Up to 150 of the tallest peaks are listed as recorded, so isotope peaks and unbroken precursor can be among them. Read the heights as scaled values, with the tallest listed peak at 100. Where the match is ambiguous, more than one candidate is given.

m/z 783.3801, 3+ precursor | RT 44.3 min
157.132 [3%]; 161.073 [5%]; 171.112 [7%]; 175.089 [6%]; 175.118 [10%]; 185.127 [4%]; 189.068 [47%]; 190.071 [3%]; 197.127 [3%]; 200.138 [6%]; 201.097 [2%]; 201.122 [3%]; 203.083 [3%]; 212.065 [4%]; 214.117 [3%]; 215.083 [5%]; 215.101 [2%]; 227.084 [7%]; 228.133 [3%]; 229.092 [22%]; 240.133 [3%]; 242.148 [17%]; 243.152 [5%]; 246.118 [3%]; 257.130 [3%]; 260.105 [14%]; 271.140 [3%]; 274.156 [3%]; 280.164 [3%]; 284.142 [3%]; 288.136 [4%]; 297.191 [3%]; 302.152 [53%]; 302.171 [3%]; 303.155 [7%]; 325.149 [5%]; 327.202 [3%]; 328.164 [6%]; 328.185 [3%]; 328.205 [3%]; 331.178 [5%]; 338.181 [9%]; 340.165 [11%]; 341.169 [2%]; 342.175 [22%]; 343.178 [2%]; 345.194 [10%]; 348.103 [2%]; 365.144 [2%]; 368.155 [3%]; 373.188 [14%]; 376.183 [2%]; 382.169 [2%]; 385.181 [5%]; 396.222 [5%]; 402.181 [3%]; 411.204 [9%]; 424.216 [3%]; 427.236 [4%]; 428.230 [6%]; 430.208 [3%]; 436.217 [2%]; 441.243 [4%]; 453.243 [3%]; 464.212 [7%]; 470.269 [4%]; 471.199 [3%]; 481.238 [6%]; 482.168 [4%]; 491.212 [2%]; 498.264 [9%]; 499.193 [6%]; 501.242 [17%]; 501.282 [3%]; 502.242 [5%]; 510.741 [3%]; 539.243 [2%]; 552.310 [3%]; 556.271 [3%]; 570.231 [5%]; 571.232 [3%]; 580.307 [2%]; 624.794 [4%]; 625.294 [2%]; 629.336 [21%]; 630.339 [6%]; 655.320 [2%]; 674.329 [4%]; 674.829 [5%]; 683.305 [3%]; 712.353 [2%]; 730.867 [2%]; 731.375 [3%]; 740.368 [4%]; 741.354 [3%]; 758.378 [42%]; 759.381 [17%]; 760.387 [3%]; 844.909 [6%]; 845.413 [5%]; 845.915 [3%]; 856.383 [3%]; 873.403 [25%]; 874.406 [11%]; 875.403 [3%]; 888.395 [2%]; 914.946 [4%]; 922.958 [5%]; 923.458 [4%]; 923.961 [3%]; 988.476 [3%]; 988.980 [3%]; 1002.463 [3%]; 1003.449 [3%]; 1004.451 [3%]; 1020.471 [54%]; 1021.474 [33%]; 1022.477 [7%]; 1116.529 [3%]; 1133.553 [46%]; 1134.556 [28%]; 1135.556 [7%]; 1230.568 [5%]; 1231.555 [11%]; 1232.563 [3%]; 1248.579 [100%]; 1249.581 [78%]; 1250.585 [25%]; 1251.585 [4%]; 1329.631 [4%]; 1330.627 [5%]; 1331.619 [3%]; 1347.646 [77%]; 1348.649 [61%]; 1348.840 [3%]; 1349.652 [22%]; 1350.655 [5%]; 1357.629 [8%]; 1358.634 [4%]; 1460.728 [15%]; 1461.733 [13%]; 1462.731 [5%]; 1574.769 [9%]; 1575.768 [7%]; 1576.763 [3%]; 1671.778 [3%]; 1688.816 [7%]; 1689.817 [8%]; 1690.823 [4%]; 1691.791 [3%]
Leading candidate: MGLAMGVNNLVDIFDEKYYR
Estimated probability: 99%
PTMs: none; Theoretical neutral mass: 2347.1341 Da; Mass error: -6.6 ppm; From protein: Nicotinate-nucleotide adenylyltransferase (Fjoh_2441, A5FH54); Position in protein: 351-370; Residues the ladder does not order: M1-G2, G6-V7
Marked peaks:
y1	175.118
y2	338.181
y3	501.242
y4	629.336
y5	758.378
y6	873.403
y7	1020.471
y7 2+	510.741
y8	1133.553
y9	1248.579
y9 2+	624.794
y10	1347.646
y10 2+	674.329
y11	1460.728
y11 2+	730.867
y12	1574.769
y13	1688.816
y13 2+	844.909
y15 2+	922.958
y16 2+	988.476
b2	189.068
b3	302.152
b4	373.188
b9	888.395
y5-H2O	740.368
y5-NH3	741.354
y6-NH3	856.383
y7-H2O	1002.463
y7-NH3	1003.449
y8-NH3	1116.529
y9-H2O	1230.568
y9-NH3	1231.555
y10-H2O	1329.631
y10-NH3	1330.627
y13-NH3	1671.778
b3-H2O	284.142
a2	161.073
a3	274.156
a4	345.194
int(LA-CO)	157.132
int(GL)	171.112
int(AM-CO)	175.089
int(LA)	185.127
int(NL-CO)	200.138
int(NN-CO)	201.097
int(AM)	203.083
int(VN)	214.117
int(VD)	215.101
int(NL)	228.133
int(NN)	229.092
int(GLA)	242.148
int(AMG)	260.105
int(GVN)	271.140
int(MGV)	288.136
int(NLV)	327.202
int(LVD)	328.185
int(NNL)	342.175
int(DIF)	376.183
int(GVNN)	385.181
int(MGVN)	402.181
int(VNNL)	441.243
int(DIFD)	491.212
b2 isotope	190.071
int(GLA) isotope	243.152
b3 isotope	303.155
int(NNL) isotope	343.178
y3 isotope	502.242
y9 2+ isotope	625.294
y4 isotope	630.339
y10 2+ isotope	674.829
y11 2+ isotope	731.375
y5 isotope	759.381
y5 2nd isotope	760.387
y13 2+ isotope	845.413
y13 2+ 2nd isotope	845.915
y6 isotope	874.406
y6 2nd isotope	875.403
y15 2+ isotope	923.458
y15 2+ 2nd isotope	923.961
y16 2+ isotope	988.980
y7-NH3 isotope	1004.451
y7 isotope	1021.474
y7 2nd isotope	1022.477
y8 isotope	1134.556
y8 2nd isotope	1135.556
y9-NH3 isotope	1232.563
y9 isotope	1249.581
y9 2nd isotope	1250.585
y9 3rd isotope	1251.585
y10-NH3 isotope	1331.619
y10 isotope	1348.649
y10 2nd isotope	1349.652
y10 3rd isotope	1350.655
y11 isotope	1461.733
y11 2nd isotope	1462.731
y12 isotope	1575.768
y12 2nd isotope	1576.763
y13 isotope	1689.817
y13 2nd isotope	1690.823

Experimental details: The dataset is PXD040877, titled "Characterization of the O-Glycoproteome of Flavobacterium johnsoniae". Sample organism: Flavobacterium johnsoniae UW101. The sample: strain: UW101; material: soluble fraction; extract: SDS-PAGE gel bands, trypsin digest. Proteolytic enzyme: trypsin. Recorded on Orbitrap Fusion Lumos.